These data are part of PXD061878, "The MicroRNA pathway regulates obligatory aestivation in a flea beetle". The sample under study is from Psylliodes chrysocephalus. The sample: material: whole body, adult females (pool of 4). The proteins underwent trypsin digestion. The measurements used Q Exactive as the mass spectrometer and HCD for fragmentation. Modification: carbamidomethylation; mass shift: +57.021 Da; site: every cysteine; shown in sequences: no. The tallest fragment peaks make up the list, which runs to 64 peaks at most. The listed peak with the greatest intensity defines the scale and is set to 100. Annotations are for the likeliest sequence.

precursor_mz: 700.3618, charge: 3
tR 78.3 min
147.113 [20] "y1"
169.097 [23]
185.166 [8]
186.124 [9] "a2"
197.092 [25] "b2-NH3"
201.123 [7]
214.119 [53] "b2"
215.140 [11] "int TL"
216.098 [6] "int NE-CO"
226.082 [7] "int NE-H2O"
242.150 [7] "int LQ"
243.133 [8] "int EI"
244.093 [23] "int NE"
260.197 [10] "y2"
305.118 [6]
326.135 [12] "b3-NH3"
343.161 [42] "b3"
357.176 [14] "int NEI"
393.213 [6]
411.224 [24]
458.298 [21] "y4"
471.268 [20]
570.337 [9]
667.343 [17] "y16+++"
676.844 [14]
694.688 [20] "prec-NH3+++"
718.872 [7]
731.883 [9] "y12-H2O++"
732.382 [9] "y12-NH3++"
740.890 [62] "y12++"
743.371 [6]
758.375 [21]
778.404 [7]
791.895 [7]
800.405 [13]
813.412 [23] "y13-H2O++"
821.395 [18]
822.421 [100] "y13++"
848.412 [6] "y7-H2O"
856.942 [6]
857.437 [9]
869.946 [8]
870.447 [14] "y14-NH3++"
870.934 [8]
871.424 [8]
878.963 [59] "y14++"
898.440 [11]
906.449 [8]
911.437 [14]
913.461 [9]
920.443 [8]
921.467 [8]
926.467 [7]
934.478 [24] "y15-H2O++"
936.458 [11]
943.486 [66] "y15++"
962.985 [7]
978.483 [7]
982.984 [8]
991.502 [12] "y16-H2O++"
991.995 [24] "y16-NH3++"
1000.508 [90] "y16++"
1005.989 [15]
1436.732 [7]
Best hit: VNEIYPYLLQELQPTLK + a calcium ion in place of two protons (+37.947 Da) (site open), fairly confident
Protein match: Cytochrome c oxidase subunit 5A, mitochondrial (PSYICH_LOCUS12015, A0A9P0GJI6)
Location: 110-126
Species: Psylliodes chrysocephalus